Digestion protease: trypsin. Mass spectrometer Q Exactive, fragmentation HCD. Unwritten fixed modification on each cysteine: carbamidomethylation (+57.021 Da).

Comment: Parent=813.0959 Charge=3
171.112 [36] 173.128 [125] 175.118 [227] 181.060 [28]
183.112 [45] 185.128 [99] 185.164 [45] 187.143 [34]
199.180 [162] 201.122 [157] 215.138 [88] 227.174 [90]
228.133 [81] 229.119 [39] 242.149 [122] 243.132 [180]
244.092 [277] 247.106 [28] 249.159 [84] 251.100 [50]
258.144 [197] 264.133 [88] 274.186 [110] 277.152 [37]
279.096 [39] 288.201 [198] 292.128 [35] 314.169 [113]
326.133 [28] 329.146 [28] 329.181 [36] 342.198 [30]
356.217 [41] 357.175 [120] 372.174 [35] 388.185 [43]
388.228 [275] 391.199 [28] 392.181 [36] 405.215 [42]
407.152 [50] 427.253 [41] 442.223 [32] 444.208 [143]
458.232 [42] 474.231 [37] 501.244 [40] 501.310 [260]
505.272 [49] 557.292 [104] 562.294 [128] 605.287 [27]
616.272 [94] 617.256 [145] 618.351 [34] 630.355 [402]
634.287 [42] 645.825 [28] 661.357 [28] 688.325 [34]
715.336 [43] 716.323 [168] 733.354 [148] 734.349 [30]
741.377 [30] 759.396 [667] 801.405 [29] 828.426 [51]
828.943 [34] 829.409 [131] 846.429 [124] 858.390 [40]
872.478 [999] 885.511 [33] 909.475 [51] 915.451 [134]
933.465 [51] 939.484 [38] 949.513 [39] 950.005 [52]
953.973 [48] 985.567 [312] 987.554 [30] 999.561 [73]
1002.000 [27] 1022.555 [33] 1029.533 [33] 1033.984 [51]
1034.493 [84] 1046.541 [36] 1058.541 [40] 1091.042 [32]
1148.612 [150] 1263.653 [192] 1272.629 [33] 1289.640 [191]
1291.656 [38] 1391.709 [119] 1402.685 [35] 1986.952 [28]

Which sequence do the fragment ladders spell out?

From precursor m/z 813.0959 and charge 3+, the neutral mass comes to 2436.266 Da.

Beginning at water plus a proton (19.018), read the y ions from the C-terminus:
y1 175.118: +156.100 = R
y2 274.186: +99.068 = V
y3 388.228: +114.042 = N
y4 501.310: +113.082 = L/I
y5 630.355: +129.045 = E
y6 759.396: +129.041 = E
y7 872.478: +113.082 = L/I
y8 985.567: +113.089 = L/I
y9 1148.612: +163.045 = Y
y10 1263.653: +115.041 = D
y11 1391.709: +128.056 = Q
Subtracting the last y ion from MH+: 1045.56 = residues not identified by this step

b ladder as read from the N-terminus, with a proton (1.007) as the base:
b2 292.128: +291.121 = a mass that would fit Q + Y
b3 405.215: +113.087 = L/I
b5 634.287: +229.072 = a mass that would fit D + N
b6 733.354: +99.067 = V
b7 846.429: +113.075 = L/I
b8 933.465: +87.036 = S
b9 1046.541: +113.076 = L/I
b11 1289.640: +243.099 = a mass that would fit D + Q, or E + N, or G + W

Result: <291.121>L<229.072>VLSLQDYLLEELNVR, incomplete where a mass is shown. L = Leu or Ile.

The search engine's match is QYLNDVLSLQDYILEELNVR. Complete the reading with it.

291.121 = QY (calculated 291.122)
229.072 = ND (calculated 229.070)
The peptide's calculated mass is 2436.254 Da.

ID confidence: 0.99
Identified fragments:
173.128 int. LS-CO
175.118 y(1)
183.112 int. LS-H2O
199.180 int. IL-CO
201.122 int. LS
215.138 int. LE-CO
227.174 int. IL
228.133 int. LN
242.149 int. LQ
243.132 int. LE
244.092 int. QD
249.159 int. YL-CO
251.100 int. DY-CO
264.133 a(2)
274.186 y(2)
277.152 int. YL
279.096 int. DY
292.128 b(2)
329.146 int. NDV
329.181 int. SLQ
356.217 int. ILE
357.175 int. LQD
372.174 int. LEE
388.185 b(3)-NH3
388.228 y(3)
391.199 int. YLN
392.181 int. DYI
405.215 b(3)
407.152 int. QDY
444.208 int. SLQD
501.244 b(4)-H2O
501.310 y(4)
616.272 b(5)-H2O
617.256 b(5)-NH3
630.355 y(5)
634.287 b(5)
715.336 b(6)-H2O
716.323 b(6)-NH3
733.354 b(6)
741.377 y(6)-H2O
759.396 y(6)
828.426 b(7)-H2O
829.409 b(7)-NH3
846.429 b(7)
872.478 y(7)
915.451 b(8)-H2O
933.465 b(8)
985.567 y(8)
1029.533 b(9)-NH3
1046.541 b(9)
1148.612 y(9)
1263.653 y(10)
1289.640 b(11)
1391.709 y(11)